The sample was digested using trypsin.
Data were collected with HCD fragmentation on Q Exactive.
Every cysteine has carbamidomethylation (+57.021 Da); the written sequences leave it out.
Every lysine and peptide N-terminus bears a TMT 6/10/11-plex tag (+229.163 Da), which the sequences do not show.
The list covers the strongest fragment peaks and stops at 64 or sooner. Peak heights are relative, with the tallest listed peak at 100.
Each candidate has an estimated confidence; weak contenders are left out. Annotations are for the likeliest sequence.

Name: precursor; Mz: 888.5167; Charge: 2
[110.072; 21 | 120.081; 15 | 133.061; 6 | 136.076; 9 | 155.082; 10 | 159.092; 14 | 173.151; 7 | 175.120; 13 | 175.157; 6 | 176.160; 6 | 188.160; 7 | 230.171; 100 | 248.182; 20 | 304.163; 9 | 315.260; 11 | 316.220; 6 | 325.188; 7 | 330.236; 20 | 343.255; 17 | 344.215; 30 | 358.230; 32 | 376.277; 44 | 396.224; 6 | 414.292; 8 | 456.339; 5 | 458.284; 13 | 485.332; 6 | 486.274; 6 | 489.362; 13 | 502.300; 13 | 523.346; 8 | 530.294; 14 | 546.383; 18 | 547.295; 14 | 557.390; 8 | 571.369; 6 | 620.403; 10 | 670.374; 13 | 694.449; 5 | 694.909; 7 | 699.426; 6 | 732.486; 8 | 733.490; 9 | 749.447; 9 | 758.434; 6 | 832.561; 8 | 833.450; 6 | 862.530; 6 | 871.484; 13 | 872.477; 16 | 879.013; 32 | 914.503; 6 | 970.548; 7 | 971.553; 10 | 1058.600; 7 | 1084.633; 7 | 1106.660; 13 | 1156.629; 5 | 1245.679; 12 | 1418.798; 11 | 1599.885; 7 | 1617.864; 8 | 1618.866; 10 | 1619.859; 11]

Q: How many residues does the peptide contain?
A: 11 residues long.

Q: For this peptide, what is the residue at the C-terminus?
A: K, that is, lysine.

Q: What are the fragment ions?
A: y1 = 376.28, y2 = 489.36, y3 = 620.40, y4 = 749.45, y5 = 862.53, y7 = 1106.66, y10 = 1418.80, b1 = 358.23, b4 = 670.37, b6 = 914.50, b8 = 1156.63, a1 = 330.24, imm. F = 120.08, cleaved tag = 230.17

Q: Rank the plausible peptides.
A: QPTNPFLEMIK 0.99